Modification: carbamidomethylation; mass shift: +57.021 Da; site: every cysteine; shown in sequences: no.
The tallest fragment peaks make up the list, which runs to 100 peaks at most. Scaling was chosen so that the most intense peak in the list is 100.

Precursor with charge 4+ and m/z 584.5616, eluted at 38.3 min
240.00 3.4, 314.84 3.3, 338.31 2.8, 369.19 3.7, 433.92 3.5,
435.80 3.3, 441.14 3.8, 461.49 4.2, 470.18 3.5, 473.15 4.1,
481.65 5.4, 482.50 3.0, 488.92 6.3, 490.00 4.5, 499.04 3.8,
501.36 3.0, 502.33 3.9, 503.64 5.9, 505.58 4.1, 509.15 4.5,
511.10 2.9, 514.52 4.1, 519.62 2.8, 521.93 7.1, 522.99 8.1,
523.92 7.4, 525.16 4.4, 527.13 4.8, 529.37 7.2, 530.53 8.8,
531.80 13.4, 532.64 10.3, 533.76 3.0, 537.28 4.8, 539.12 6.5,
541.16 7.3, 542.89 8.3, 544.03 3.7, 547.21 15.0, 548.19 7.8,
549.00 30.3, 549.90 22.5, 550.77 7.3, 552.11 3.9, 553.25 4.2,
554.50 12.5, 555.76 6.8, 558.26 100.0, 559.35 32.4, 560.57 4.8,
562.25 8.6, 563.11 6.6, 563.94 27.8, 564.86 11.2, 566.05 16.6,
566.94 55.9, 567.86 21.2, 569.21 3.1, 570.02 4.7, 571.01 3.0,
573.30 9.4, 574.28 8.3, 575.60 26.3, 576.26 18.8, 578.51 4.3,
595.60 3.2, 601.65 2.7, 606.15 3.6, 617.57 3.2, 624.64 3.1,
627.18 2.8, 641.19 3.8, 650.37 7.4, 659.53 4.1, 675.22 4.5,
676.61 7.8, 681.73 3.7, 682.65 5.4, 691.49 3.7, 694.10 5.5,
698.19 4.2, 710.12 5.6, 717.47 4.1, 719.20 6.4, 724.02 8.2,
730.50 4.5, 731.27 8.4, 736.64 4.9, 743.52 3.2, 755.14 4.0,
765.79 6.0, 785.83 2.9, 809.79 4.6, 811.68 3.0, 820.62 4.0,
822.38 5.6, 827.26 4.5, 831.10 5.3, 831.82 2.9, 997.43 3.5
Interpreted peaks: 547.21 y5; 554.50 b14^3; 562.25 y10^2; 542.89 b9^2; 724.02 b12^2; 473.15 b4
Possible peptides: {"VRGCPQEKEQSFTIKPVGFK": "secure, 99%"}
Modifications: only the fixed ones
Molecular formula: C104H167N29O30S
Theoretical neutral mass: 2334.2154 Da
Intensity explained: 7%
Precursor neutral mass: 2334.217 Da

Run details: Protein cleavage by trypsin. Peptides were fragmented with CID. The fragment scans are low resolution (about ±0.5 m/z).